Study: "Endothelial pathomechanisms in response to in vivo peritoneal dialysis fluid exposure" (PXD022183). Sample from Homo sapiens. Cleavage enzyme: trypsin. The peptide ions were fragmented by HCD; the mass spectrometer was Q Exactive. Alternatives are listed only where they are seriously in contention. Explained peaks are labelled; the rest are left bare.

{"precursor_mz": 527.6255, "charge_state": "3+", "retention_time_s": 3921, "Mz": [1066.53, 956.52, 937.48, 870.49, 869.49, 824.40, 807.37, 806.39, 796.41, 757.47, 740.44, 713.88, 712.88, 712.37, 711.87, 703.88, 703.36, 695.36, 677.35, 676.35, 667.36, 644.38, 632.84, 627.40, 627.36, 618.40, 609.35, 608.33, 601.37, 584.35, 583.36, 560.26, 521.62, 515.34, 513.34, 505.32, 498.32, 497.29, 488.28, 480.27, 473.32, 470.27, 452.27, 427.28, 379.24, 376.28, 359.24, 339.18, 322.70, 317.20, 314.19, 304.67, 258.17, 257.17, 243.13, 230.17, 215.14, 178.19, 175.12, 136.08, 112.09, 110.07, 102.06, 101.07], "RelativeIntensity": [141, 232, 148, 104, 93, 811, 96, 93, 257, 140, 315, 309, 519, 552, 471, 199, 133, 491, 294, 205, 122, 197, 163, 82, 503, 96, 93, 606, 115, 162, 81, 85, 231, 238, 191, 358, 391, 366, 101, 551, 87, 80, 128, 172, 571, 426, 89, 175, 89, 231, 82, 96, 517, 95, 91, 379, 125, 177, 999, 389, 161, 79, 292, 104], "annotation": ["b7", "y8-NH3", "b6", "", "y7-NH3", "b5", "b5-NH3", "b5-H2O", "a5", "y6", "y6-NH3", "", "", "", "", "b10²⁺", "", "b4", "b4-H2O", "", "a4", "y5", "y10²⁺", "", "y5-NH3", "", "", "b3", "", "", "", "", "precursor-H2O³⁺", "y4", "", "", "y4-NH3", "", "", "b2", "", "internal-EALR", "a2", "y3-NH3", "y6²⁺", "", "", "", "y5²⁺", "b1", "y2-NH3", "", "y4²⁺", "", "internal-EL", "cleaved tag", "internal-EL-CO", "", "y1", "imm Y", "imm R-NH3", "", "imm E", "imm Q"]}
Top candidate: [TMT6plex]-SYQSELEALRR
Conf.: 0.99
Mass error: +1.6 ppm | Share of listed intensity explained: 67% | Backbone bonds with an ion: 8 of 10 | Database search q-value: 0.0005 | Protein match: Periplakin (PPL, O60437) | Residues: 1211-1221 | Species: Homo sapiens | Neutral mass: 1579.855 Da